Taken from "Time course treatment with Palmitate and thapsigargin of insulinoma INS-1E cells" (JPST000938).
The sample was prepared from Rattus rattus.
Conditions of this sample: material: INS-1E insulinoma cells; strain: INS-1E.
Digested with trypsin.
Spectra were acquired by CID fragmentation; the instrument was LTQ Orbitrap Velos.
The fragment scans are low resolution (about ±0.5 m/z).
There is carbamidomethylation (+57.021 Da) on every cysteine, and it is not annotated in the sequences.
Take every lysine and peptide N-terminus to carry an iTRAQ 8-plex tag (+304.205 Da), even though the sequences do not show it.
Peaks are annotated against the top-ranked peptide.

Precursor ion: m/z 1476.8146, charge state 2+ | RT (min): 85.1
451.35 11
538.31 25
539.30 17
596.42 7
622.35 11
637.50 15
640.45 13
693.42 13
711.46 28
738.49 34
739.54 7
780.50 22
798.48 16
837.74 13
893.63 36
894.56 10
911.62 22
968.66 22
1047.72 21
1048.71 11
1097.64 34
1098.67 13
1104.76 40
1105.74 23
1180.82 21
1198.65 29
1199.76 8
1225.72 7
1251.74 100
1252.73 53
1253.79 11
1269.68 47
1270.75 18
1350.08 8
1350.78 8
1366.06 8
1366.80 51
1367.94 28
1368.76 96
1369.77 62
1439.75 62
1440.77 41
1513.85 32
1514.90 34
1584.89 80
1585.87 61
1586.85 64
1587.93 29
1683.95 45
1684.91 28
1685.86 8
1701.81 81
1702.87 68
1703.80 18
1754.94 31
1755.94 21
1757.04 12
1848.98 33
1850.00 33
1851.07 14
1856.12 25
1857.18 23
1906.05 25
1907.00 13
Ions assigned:
y1	451.35
y2	538.31
b2	539.30
b3-H2O	622.35
y3	637.50
b3	640.45
b4-H2O	693.42
b4	711.46
y4	738.49
y4+i	739.54
b5-H2O	780.50
b5	798.48
y5	837.74
b6	911.62
b7	968.66
y7	1047.72
y7+i	1048.71
b8	1097.64
b8+i	1098.67
y8	1104.76
y8+i	1105.74
b9	1198.65
b9+i	1199.76
y9	1251.74
y9+i	1252.73
b10	1269.68
b10+i	1270.75
b11-H2O	1350.78
y10	1366.80
y10+i	1367.94
b11	1368.76
b11+i	1369.77
b12	1439.75
b12+i	1440.77
y11	1513.85
y11+i	1514.90
y12	1584.89
y12+i	1585.87
b13	1586.85
b13+i	1587.93
y13	1683.95
y13+i	1684.91
b14	1701.81
b14+i	1702.87
y14	1754.94
y14+i	1755.94
b15	1848.98
b15+i	1850.00
y15	1856.12
y15+i	1857.18
b16	1906.05
b16+i	1907.00
Top candidate: AYTASLGETAVAFDFGPLVTVSK (prob. 0.99)
Molecular formula: C122[13C]14H214N30[15N]2O40; Precursor error: +1.4 ppm; Backbone bonds with an ion: 20 of 22; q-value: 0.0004; From protein: Nuclear pore complex protein Nup88 (Nup88, O08658); Location: 231-253; Measured neutral mass: 2951.615 Da; Residues the ladder does not order: A1-Y2, P17-L18